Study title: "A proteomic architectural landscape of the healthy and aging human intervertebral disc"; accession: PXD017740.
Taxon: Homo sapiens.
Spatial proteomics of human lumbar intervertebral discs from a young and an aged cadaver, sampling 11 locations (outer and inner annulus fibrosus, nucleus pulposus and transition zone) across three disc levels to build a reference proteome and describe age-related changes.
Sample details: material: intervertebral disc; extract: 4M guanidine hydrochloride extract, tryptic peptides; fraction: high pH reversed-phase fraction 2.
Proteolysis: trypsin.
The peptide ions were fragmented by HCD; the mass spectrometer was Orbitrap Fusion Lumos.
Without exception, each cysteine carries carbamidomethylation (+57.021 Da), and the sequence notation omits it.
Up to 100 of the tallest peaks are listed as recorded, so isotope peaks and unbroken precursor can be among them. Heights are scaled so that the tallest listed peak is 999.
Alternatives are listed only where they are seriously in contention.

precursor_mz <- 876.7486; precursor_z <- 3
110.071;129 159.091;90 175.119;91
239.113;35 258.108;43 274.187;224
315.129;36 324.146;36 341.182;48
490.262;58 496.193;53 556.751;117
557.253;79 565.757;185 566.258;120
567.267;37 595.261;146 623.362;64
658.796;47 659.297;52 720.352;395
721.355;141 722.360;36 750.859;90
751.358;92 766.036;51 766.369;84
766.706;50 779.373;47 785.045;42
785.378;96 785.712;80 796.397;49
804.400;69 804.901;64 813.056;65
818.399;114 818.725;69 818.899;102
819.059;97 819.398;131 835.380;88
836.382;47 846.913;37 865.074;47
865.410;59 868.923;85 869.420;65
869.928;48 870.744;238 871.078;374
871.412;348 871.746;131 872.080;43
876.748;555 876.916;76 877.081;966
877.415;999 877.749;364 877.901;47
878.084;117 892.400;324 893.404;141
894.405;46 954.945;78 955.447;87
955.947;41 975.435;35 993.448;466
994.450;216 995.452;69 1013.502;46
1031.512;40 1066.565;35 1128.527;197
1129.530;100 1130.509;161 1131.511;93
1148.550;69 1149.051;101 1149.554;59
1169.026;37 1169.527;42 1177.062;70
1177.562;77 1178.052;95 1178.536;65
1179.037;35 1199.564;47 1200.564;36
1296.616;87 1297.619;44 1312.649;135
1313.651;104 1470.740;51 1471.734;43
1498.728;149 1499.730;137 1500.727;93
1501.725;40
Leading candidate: SSTGPGEQLRN[Deamidated]ALWHTGDTESQ[Deamidated]VR
Match confidence: high
Alternatives: none close
Mods: deamidation on N11 and deamidation on Q22
Molecular formula: C109H170N34O42
Calculated monoisotopic mass: 2627.2212 Da
Share of listed intensity explained: 86%
Bond coverage: 15 of 23
Protein: Cartilage oligomeric matrix protein (COMP, P49747)
Position in protein: 642-665
Neutral mass: 2627.224 Da
Assigned peaks: 877.415: precursor+++ 13C2, 877.081: precursor+++ 13C, 876.748: precursor+++, 993.448: y9, 720.352: y6, 871.078: precursor-H2O+++ 13C, 877.749: precursor+++ 13C3, 871.412: precursor-H2O+++ 13C2, 892.400: y8, 870.744: precursor-H2O+++, 274.187: y2, 994.450: y9 13C, 1128.527: b11, 565.757: y10++, 1130.509: y10, 1498.728: b14, 721.355: y6 13C, 893.404: y8 13C, 1499.730: b14 13C, 1312.649: b13, 819.398: y22+++ 13C2, 871.746: precursor-H2O+++ 13C3, 110.071: Imm-H, 566.258: y10++ 13C, 556.751: y10-H2O++, 818.399: b15++, 1313.651: b13 13C, 818.899: b15++ 13C, 1149.051: y20++ 13C, 1129.530: b11 13C, 819.059: y22+++ 13C, 785.378: y21+++ 13C, 1131.511: y10 13C, 1500.727: b14 13C2, 751.358: y13++ 13C, 175.119: y1, 750.859: y13++, 159.091: Imm-W, 835.380: y7, 955.447: b18++ 13C, 868.923: b16++, 785.712: y21+++ 13C2, 557.253: y10-H2O++ 13C, 954.945: b18++, 1177.562: y21++ 13C, 1177.062: y21++, 995.452: y9 13C2, 818.725: y22+++, 1148.550: y20++, 869.420: b16++ 13C, 1149.554: y20++ 13C2, 490.262: y4, 659.297: y11++ 13C, 1470.740: a14, 869.928: b16++ 13C2, 1199.564: b12, 658.796: y11++, 836.382: y7 13C, 894.405: y8 13C2, 1013.502: b10, 1471.734: a14 13C, 258.108: b3-H2O, 1169.527: b22-H2O++ 13C, 785.045: y21+++, 955.947: b18++ 13C2, 1501.725: b14 13C3, 1169.026: b22-H2O++, 315.129: b4-H2O, 1200.564: b12 13C, 324.146: internal-WH, 722.360: y6 13C2, 239.113: internal-HT, 975.435: y9-H2O